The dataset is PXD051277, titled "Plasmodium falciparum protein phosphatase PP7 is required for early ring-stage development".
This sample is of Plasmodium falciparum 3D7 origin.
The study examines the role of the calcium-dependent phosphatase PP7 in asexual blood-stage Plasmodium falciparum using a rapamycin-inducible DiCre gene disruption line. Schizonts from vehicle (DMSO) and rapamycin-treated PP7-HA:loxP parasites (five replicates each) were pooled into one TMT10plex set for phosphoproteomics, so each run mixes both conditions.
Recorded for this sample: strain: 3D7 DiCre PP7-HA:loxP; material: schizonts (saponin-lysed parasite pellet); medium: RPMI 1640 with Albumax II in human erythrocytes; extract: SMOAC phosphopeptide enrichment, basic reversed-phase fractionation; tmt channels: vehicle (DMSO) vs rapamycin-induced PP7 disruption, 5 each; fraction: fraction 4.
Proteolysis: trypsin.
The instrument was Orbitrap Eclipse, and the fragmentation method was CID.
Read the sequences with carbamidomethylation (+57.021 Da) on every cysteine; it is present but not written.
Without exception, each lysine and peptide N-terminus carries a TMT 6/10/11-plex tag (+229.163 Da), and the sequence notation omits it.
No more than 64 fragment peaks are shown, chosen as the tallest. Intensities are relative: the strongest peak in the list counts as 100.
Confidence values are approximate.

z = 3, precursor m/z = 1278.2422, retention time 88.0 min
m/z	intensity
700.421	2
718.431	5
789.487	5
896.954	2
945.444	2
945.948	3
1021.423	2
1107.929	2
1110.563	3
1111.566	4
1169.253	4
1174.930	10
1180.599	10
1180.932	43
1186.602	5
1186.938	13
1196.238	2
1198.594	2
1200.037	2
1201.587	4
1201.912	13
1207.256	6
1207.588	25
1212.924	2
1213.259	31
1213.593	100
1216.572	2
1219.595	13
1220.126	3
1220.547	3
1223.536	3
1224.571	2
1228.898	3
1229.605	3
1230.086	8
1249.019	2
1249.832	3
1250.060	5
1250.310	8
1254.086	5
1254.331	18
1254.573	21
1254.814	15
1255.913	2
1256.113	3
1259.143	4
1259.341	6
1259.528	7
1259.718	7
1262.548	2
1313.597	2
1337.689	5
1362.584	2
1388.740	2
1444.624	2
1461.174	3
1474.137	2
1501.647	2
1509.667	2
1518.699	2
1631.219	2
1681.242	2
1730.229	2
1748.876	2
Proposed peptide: KSDNINEES[Phospho]HNT[Phospho]S[Phospho]NNINIYNDENVK
P(correct): 0.85
Alternatives: another sequence or form [0.15]
Modifications: phosphorylation on S9, phosphorylation on T12 and phosphorylation on S13; Monoisotopic mass: 3831.7000 Da; Precursor mass error: +1.3 ppm; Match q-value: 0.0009; Taxon: Plasmodium falciparum; Observed mass: 3831.705 Da
Matched peaks:
700.421	y4-H2O
718.431	y4
789.487	b3
945.444	b12-H3PO4²⁺
945.948	b12-H3PO4²⁺ M+1
1110.563	y7
1337.689	y9
1388.740	b8